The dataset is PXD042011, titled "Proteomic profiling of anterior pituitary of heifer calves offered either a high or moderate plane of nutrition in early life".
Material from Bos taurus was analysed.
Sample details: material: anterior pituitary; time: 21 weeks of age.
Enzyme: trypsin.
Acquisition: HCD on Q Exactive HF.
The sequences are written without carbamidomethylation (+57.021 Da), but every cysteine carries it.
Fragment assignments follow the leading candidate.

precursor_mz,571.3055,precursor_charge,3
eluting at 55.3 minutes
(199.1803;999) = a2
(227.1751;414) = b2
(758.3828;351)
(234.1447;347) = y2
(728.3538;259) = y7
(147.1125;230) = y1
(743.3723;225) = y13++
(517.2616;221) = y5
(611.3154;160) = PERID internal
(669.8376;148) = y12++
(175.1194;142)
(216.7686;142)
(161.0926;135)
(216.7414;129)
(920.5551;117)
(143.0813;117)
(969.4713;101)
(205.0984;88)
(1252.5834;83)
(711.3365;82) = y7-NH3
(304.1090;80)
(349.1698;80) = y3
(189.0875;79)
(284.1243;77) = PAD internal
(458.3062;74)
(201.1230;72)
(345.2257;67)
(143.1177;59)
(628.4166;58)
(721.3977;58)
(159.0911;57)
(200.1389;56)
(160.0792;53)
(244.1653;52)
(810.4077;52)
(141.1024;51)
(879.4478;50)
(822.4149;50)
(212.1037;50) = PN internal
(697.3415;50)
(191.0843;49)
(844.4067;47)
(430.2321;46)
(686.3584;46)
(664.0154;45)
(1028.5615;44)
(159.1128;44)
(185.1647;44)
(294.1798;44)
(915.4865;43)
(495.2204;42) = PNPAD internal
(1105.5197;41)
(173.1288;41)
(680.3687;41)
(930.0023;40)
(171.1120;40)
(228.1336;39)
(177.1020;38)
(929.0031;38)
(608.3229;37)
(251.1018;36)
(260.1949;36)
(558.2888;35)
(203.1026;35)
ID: LIFPERIDPNPADSK (confidence 0.99)
Mods: none; Molecular formula: C77H122N20O24; Error: +0.3 ppm; Share of listed intensity explained: 50%